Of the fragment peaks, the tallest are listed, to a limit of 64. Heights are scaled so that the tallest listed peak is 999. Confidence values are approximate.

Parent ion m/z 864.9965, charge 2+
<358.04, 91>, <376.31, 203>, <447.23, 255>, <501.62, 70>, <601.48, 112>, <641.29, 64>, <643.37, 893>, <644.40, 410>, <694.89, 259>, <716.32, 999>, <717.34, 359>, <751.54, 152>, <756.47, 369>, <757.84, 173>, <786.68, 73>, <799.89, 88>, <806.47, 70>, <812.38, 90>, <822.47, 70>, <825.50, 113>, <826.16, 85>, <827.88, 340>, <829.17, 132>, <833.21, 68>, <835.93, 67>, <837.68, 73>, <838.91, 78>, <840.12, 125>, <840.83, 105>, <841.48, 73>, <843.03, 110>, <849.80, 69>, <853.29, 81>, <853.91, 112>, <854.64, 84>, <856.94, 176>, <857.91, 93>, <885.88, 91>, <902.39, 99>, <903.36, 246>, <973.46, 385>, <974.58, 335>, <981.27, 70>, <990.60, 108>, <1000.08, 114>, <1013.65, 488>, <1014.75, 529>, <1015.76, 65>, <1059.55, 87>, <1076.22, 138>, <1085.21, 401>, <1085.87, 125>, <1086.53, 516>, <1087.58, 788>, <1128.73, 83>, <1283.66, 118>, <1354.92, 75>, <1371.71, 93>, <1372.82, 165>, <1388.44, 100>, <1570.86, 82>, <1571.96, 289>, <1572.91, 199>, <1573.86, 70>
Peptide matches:
#1 [+229.1629]-QGWDWALPVAK[+229.1629] - high, 99%
Formula: C77[13C]8H127N17[15N]2O19 | Monoisotopic mass: 1727.9765 Da | Error: +1.1 ppm | Explained intensity: 43% | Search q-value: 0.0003 | Protein match: Transmembrane protein 161A (TMEM161A, Q9NX61) | Location: 214-224 | Precursor neutral mass: 1727.978 Da | Residues whose order the peaks leave open: G2-W3, P8-V9
Annotation:
376.31	y1
447.23	y2
601.48	b3
643.37	y4
644.40	y4 iso1
716.32	b4
717.34	b4 iso1
756.47	y5
856.94	p-NH3²⁺
902.39	b5
973.46	b6
1013.65	y7
1086.53	b7
1128.73	y8
1371.71	y10

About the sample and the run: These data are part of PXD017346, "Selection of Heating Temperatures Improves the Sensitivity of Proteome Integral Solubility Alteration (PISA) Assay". Source species: Homo sapiens. Peptides were generated by digestion with trypsin. Fragmentation by CID; spectra measured on Orbitrap Fusion. Fragments were measured at unit resolution, so match them within 0.5 m/z.